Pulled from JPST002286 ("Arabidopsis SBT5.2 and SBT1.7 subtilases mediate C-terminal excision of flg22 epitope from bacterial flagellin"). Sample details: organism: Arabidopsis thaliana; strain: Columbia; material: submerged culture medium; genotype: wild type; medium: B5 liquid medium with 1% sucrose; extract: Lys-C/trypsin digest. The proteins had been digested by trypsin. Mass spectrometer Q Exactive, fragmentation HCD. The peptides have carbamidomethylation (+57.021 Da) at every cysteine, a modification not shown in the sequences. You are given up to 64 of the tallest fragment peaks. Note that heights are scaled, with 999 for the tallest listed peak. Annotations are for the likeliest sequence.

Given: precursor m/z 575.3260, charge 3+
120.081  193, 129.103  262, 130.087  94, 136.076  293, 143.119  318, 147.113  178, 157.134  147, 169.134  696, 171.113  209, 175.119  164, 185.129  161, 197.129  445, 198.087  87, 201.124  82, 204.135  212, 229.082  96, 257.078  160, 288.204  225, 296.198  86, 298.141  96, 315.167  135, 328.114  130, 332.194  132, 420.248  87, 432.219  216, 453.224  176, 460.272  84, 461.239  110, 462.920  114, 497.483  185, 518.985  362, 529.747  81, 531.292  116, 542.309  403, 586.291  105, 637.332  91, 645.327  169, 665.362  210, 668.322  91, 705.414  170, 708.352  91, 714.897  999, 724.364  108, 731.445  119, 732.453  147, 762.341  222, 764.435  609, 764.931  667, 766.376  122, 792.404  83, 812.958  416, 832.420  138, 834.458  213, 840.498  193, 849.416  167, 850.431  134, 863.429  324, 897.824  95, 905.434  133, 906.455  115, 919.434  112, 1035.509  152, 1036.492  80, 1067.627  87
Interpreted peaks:
147.11	y1 +K
204.14	y2 +G
332.19	y3 +Q
461.24	y4 +E
832.42	y8
665.36	y12++
714.90	y13++ +V
764.44	y14++ +V
812.96	y15++ +P
542.31	y15+++
197.13	b2 +VP
296.20	b3 +V
129.10	y1-H2O
130.09	y1-NH3
315.17	y3-NH3
169.13	a2
764.93	y14++ 13C
Assignment: VPVVVRLEGTNVEQGK
Conf.: 99%
Monoisotopic mass: 1722.9628 Da
Precursor error: -3.9 ppm
Neutral mass: 1722.956 Da
Order not shown by the fragments: V5-E8, G9-V12
Probably mixed in: LATPELEYGR, 2+, precursor 574.80. Ions: y1 175.12, b2 185.13, y5 637.33, y6 766.38, y7 863.43, y9 1035.51